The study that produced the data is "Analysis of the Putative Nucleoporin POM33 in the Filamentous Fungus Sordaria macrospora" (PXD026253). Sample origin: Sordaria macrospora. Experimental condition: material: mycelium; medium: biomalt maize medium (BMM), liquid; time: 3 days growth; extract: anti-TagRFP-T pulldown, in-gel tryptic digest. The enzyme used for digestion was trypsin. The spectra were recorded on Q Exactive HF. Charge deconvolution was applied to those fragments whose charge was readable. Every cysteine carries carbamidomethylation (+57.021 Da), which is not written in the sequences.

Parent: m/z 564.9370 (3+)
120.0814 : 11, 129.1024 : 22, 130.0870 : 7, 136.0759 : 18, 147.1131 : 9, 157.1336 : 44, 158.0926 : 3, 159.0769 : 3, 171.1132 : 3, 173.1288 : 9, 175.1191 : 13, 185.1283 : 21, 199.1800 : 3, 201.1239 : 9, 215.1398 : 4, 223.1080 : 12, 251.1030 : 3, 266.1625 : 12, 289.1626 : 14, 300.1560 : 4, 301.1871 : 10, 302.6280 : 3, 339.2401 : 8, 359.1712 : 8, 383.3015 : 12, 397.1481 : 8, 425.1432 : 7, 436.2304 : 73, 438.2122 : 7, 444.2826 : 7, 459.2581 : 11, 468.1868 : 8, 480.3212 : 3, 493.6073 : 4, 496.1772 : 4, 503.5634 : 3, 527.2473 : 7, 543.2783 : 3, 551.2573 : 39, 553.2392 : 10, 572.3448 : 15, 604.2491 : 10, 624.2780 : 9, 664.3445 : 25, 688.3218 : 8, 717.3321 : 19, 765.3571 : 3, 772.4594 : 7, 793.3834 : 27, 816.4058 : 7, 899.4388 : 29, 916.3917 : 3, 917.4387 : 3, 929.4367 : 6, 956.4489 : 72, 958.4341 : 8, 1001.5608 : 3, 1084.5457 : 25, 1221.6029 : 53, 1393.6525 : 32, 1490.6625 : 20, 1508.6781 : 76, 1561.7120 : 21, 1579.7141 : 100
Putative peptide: LADGDHKYELDFGGR
Confidence: firm
PTMs: none
Precursor error: -0.7 ppm
Cleavages seen: 12 of 14
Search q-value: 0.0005
Protein match: guanosine-diphosphatase (SMACR_02571, A0A8S8ZS18)
Location: 300-314
Protein's organism: Sordaria macrospora
Neutral mass: 1691.789 Da
Ions assigned:
1579.7141,y14
1508.6781,y13
436.2304,y4
956.4489,y8
1221.6029,y10
157.1336,a2
551.2573,y5
1393.6525,y12
793.3834,y7
664.3445,y6
1084.5457,y9
185.1283,b2
1561.7120,y14-H2O
1490.6625,y13-H2O
136.0759,immonium Y
289.1626,y3
175.1191,y1
266.1625,HK internal
120.0814,immonium F
688.3218,y12-H2O²⁺
527.2473,y14³⁺
438.2122,GDHK internal
425.1432,DGDH internal
300.1560,b3
503.5634,y13³⁺
158.0926,y1-NH3